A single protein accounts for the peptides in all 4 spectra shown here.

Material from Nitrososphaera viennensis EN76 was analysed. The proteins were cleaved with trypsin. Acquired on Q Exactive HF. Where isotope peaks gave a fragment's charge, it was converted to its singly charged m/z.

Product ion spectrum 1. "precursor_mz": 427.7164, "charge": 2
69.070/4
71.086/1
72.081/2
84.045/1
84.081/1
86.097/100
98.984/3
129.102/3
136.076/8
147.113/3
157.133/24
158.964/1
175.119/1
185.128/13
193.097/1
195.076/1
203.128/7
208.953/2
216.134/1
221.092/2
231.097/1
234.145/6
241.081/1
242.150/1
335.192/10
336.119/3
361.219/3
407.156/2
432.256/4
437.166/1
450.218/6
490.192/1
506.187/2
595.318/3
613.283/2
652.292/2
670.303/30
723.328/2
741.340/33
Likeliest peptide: IAGYDTSK
Estimated confidence: 0.99
Fragment assignments: y1 = 147.113; y2 = 234.145; y3 = 335.192; y4 = 450.218; y5 = 613.283; y6 = 670.303; y7 = 741.340; b2 = 185.128; b3 = 242.150; y1-H2O = 129.102; y2-H2O = 216.134; y6-H2O = 652.292; y7-H2O = 723.328; a2 = 157.133; internal-GY-CO = 193.097; internal-GY = 221.092; internal-GYD = 336.119; internal-AGYD = 407.156; internal-GYDT = 437.166; immonium K-NH3 = 84.081; immonium L/I = 86.097; immonium Y = 136.076

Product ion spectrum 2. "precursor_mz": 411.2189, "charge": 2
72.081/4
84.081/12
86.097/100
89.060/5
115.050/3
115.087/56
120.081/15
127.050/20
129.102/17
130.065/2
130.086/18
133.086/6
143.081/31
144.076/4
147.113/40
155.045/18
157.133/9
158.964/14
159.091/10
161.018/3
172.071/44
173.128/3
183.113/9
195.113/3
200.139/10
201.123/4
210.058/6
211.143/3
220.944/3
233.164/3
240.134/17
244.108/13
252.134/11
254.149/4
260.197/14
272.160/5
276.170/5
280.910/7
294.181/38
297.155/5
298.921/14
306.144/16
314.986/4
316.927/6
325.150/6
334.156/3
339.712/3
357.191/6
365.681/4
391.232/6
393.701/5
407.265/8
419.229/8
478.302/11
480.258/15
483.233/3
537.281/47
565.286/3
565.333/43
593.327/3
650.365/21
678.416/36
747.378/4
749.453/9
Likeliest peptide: GNLGWFK
Estimated confidence: 0.99
Fragment assignments: y1 = 147.113; y2 = 294.181; y3 = 480.258; y4 = 537.281; y5 = 650.365; b2 = 172.071; y1-H2O = 129.102; y1-NH3 = 130.086; y2-H2O = 276.170; y6-NH3 = 747.378; b2-NH3 = 155.045; b4-NH3 = 325.150; a2 = 144.076; internal-GW = 244.108; internal-WF = 334.156; internal-LGW = 357.191; immonium K-NH3 = 84.081; immonium L/I = 86.097; immonium F = 120.081; immonium W = 159.091

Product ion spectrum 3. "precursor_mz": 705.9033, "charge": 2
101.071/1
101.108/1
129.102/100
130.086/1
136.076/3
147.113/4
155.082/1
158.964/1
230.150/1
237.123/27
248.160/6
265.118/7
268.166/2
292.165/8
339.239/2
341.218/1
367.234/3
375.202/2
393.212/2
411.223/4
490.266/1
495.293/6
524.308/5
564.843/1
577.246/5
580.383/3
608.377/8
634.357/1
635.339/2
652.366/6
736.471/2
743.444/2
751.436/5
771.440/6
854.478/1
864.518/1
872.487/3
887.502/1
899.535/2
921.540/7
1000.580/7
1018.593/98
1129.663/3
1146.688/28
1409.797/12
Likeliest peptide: TYKPGLVQLYTK
Estimated confidence: 0.99
Fragment assignments: y1 = 147.113; y2 = 248.160; y3 = 411.223; y4 = 524.308; y5 = 652.366; y6 = 751.436; y7 = 864.518; y8 = 921.540; y9 = 1018.593; y10 = 1146.688; b2 = 265.118; b3 = 393.212; b4 = 490.266; b8 = 887.502; b9 = 1000.580; y1-H2O = 129.102; y1-NH3 = 130.086; y2-H2O = 230.150; y5-H2O = 634.357; y5-NH3 = 635.339; y10-NH3 = 1129.663; y10-H2O 2+ = 564.843; b3-H2O = 375.202; a2 = 237.123; internal-PG = 155.082; internal-PGL = 268.166; internal-YK = 292.165; internal-LVQ = 341.218; internal-PGLV = 367.234; internal-PGLVQ = 495.293; internal-PGLVQL = 608.377; immonium Q = 101.071; immonium K = 101.108; immonium Y = 136.076

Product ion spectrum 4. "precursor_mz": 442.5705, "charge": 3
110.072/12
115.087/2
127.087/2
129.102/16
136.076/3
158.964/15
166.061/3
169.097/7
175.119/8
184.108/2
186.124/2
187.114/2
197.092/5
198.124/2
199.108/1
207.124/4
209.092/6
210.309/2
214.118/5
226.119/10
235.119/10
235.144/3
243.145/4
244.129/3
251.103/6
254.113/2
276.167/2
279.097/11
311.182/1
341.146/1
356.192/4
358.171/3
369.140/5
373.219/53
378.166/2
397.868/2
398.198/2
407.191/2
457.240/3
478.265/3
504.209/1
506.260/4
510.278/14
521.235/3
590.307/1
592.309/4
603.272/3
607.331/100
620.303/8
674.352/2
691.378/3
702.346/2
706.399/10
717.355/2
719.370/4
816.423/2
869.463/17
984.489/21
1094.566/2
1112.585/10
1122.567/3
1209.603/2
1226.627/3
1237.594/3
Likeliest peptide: VNKDYVPHPTR
Estimated confidence: 0.99
Fragment assignments: y1 = 175.119; y2 = 276.167; y3 = 373.219; y3 2+ = 187.114; y4 = 510.278; y5 = 607.331; y6 = 706.399; y7 = 869.463; y8 = 984.489; y9 = 1112.585; y10 = 1226.627; b2 = 214.118; b4 = 457.240; b5 = 620.303; b6 = 719.370; b7 = 816.423; y3-NH3 = 356.192; y5-NH3 = 590.307; y9-H2O = 1094.566; y10-NH3 = 1209.603; b2-NH3 = 197.092; b5-NH3 = 603.272; b6-NH3 = 702.346; a2 = 186.124; a5 = 592.309; a6 = 691.378; internal-PT = 199.108; internal-PH-CO = 207.124; internal-PH = 235.119; internal-NK = 243.145; internal-KD = 244.129; internal-DY-CO = 251.103; internal-DY = 279.097; internal-NKD = 358.171; internal-DYV = 378.166; internal-KDY = 407.191; internal-KDYV = 506.260; internal-NKDY = 521.235; immonium H = 110.072; immonium Y = 136.076

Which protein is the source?
dolichyl-phosphooligosaccharide-protein glycotransferase (NVIE_025270, A0A060HUN4).

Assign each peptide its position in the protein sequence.
GNLGWFK (161-167), IAGYDTSK (620-627), TYKPGLVQLYTK (671-682), VNKDYVPHPTR (721-731).

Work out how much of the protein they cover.
Residues covered: 38; residues in the protein: 921; coverage: 4%.